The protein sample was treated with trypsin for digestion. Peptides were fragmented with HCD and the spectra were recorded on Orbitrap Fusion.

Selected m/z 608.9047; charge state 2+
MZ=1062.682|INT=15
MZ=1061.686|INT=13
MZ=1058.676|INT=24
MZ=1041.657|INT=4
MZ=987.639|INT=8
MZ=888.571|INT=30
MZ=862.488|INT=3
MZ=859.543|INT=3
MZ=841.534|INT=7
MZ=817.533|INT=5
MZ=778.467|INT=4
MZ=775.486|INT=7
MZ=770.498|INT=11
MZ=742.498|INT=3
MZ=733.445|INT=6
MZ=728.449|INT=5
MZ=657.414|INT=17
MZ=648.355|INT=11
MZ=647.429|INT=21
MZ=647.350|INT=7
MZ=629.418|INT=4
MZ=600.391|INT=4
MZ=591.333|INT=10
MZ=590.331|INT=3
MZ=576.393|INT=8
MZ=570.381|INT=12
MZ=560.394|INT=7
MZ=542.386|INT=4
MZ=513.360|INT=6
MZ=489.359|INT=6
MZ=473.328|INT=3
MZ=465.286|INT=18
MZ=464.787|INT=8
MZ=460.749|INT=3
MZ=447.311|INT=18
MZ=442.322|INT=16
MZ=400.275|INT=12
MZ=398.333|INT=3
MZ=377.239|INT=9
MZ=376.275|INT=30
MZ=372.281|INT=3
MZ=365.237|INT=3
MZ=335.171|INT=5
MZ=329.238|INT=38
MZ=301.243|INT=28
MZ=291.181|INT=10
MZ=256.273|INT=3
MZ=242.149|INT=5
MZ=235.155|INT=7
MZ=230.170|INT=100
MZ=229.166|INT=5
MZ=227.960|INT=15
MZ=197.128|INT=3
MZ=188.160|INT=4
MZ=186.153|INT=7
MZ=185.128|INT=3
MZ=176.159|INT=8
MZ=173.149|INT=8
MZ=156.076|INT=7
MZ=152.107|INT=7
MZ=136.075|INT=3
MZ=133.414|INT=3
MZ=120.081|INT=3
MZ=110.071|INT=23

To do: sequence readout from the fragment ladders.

Precursor m/z 608.9047, charge 2+, neutral mass 1215.795 Da.

y-ion ladder, read starting at the C-terminus, from H2O plus a proton (19.018):
y1 376.275: +357.257 = K(+229.16)
y2 447.311: +71.036 = A
y3 560.394: +113.083 = L/I
y4 647.429: +87.035 = S
y5 775.486: +128.057 = Q
y6 888.571: +113.085 = L/I
Interval from the last y ion to the full peptide (MH+): 328.23 = V with the terminal +229.16

b ions in order from the N-terminus, measured from a proton (1.007):
b1 329.238: +328.231 = V with the terminal +229.16
b2 442.322: +113.084 = L/I
b3 570.381: +128.059 = Q
b4 657.414: +87.033 = S
b5 770.498: +113.084 = L/I
b6 841.534: +71.036 = A
Last b ion to MH+ minus water: 357.26 = K(+229.16)

With a calculated mass of 1215.796 Da, [+229.1629]-VLQSIAK[+229.1629] is the matched peptide. The mass differences alone cannot distinguish L from I.

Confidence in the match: confident
Identified fragments:
230.170	cleaved tag
301.243	a1
329.238	b1
376.275	y1
442.322	b2
447.311	y2
542.386	a3
560.394	y3
570.381	b3
600.391	parent-NH3++
629.418	y4-H2O
647.429	y4
657.414	b4
742.498	a5
770.498	b5
775.486	y5
841.534	b6
888.571	y6